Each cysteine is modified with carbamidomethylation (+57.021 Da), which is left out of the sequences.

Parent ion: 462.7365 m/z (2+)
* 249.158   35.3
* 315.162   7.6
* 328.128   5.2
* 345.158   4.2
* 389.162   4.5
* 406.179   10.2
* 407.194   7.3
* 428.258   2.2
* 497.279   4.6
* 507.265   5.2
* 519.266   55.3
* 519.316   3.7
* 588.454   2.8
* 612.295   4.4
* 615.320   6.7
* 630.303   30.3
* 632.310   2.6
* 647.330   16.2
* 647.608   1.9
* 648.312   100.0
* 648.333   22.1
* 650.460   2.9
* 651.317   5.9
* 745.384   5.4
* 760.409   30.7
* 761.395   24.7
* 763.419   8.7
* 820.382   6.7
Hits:
1. YIELCAR: 99%
Chemical formula: C40H65N11O12S
Mass error: +5.4 ppm
Intensity explained: 63%
Bond coverage: 4 of 6
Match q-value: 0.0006
Ion assignments: [(249.158, "a2"), (345.158, "internal LCA"), (389.162, "y3-NH3"), (406.179, "y3"), (519.266, "y4"), (630.303, "y5-H2O"), (648.312, "y5"), (761.395, "y6")]

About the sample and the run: The biological source of the sample is Flavobacterium johnsoniae. Experimental condition: medium: CYE medium. Digestion: trypsin. Instrument | timsTOF Pro.